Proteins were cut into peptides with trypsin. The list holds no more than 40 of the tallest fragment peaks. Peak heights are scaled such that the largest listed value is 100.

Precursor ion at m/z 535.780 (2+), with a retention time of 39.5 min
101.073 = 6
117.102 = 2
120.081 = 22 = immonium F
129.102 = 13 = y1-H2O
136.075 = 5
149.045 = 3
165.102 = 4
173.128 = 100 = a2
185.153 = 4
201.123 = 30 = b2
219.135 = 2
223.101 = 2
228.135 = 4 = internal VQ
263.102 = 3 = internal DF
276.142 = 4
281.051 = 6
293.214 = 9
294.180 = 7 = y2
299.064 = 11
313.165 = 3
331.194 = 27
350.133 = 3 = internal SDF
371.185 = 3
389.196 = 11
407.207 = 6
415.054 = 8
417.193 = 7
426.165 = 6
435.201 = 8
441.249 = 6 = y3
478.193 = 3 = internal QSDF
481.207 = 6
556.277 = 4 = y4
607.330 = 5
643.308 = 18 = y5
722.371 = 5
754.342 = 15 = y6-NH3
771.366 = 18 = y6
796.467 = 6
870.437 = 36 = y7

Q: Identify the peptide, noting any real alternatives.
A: SLVQSDFFK 99%

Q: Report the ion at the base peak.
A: m/z 173.128 represents a2, namely the first 2 residues (SL), charge 1+, minus CO.

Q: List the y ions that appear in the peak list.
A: y2, y3, y4, y5, y6 and y7.

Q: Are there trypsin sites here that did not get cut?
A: It has none.

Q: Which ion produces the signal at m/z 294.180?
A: For m/z 294.180, the assignment is y2: the last 2 residues (FK), charge 1+.